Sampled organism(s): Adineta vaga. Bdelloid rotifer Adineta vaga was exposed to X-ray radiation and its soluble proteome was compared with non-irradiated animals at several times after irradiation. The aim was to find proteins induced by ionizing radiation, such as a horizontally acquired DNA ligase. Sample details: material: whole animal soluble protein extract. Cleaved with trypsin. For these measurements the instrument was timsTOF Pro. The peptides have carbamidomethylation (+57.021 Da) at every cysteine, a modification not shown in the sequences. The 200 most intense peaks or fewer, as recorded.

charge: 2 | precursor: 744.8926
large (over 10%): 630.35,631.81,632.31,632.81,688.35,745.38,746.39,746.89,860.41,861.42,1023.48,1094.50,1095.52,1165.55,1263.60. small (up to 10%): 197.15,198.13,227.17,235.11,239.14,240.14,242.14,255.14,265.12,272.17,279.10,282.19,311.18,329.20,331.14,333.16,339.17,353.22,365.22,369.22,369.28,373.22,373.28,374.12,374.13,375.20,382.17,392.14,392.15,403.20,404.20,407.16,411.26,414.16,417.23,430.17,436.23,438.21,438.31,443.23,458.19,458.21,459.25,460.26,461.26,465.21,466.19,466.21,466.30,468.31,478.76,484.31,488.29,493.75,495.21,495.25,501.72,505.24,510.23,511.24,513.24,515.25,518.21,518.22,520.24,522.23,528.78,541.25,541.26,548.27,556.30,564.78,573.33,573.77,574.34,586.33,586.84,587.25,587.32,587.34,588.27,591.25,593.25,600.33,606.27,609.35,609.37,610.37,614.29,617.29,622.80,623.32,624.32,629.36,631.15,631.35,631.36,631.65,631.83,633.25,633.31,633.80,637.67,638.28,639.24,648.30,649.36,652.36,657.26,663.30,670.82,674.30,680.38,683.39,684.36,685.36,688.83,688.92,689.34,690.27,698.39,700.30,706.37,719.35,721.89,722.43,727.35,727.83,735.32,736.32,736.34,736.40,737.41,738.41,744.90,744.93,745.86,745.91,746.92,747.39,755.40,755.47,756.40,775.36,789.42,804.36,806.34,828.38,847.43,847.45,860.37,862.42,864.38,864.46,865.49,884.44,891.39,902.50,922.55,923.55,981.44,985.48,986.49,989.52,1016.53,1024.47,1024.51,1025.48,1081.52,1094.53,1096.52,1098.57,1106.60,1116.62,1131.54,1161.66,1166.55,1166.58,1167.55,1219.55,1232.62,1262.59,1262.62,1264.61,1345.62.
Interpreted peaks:
- 272.17: y(2) +PR
- 373.22: y(3) +T
- 460.26: y(4) +S
- 573.33: y(5) +I
- 630.35: y(6) +G
- 860.41: y(8) +DD
- 1023.48: y(9) +Y
- 1094.50: y(10) +A
- 1165.55: y(11) +A
- 1262.59: y(12) +P
- 631.81: y(12)++
- 688.35: y(13)++ +I
- 227.17: b(2) +LI
- 466.30: b(5) +PAA
- 629.36: b(6) +Y
- 255.14: y(2)-NH3
- 443.23: y(4)-NH3
- 556.30: y(5)-NH3
- 622.80: y(12)-H2O++
- 438.31: a(5)
- 240.14: internal-PAA
- 279.10: internal-YD
- 353.22: internal-IPAA
- 403.20: internal-PAAY
- 633.25: internal-PAAYDD
- 461.26: y(4) isotope
- 574.34: y(5) isotope
- 632.31: y(12)++ isotope
- 632.81: y(12)++ 2nd isotope
- 633.31: y(12)++ 3rd isotope
- 861.42: y(8) isotope
- 862.42: y(8) 2nd isotope
- 1024.47: y(9) isotope
- 1025.48: y(9) 2nd isotope
- 1166.55: y(11) isotope
- 1167.55: y(11) 2nd isotope
Potential peptides:
* LIPAAYDDGISTPR (99%)
Elemental formula: C66H105N17O22
Monoisotopic mass: 1487.7620 Da
Matched intensity: 49%
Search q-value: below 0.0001
From protein: Uncharacterized protein (QVE165_LOCUS9699, A0A813ZU16)
Location: 212-225